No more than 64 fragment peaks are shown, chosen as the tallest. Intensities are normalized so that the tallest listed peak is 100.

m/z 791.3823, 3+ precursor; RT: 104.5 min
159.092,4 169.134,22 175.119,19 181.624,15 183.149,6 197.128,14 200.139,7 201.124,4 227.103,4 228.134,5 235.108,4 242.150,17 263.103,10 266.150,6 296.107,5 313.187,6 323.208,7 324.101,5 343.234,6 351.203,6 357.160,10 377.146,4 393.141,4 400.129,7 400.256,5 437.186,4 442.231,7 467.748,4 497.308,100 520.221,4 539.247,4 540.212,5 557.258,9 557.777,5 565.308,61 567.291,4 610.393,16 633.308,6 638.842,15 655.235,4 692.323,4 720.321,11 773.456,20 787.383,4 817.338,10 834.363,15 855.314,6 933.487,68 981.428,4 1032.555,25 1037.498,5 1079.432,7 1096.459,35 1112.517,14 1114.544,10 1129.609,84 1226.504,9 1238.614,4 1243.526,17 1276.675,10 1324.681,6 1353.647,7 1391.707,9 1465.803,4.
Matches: {"LQAEDYNFDFPVC[+57.0215]YLPGPVK": "99%"}
Chemical formula: C111H158N24O32S; Calculated monoisotopic mass: 2371.1195 Da; Intensity explained: 81%; Bond coverage: 16 of 19; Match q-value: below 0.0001; Measured neutral mass: 2371.125 Da; Residues whose order the peaks leave open: L1-Q2, P18-K20
Identified fragments:
497.308  y5
1129.609  y10
933.487  y8
565.308  y10²⁺
1096.459  b9
1032.555  y9
169.134  int(PV-CO)
773.456  y7
242.150  b2
1243.526  b10
610.393  y6
638.842  y11²⁺
834.363  b7
197.128  int(PV)
720.321  b6
1276.675  y11
263.103  int(FD)
817.338  b7-NH3
357.160  int(PVC[+57.0215])
557.258  b5
1391.707  y12
1226.504  b10-NH3
442.231  b4
1079.432  b9-NH3
351.203  int(PGPV)
343.234  y3
633.308  int(PVC[+57.0215]YL)
313.187  b3
400.256  y4
540.212  int(DYNF)
296.107  int(C[+57.0215]Y-CO)
324.101  int(C[+57.0215]Y)
235.108  int(FD-CO)
539.247  b5-H2O
981.428  b8
520.221  int(PVC[+57.0215]Y)
377.146  int(NFD)
437.186  int(C[+57.0215]YL)
692.323  a6
393.141  int(DYN)

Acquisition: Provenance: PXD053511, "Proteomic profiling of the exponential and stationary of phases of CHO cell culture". The material is from Cricetulus griseus. The sample: strain: CHO-K1GS (non-antibody producing); material: cell pellet; medium: CD FortiCHO with 4 mM L-glutamine; treatment: cycloheximide before harvest; dose: 100 µg/ml for 5 min; time: 96 h (exponential phase). Digestion was done with trypsin. MS2 spectra: HCD, acquired on Orbitrap Eclipse.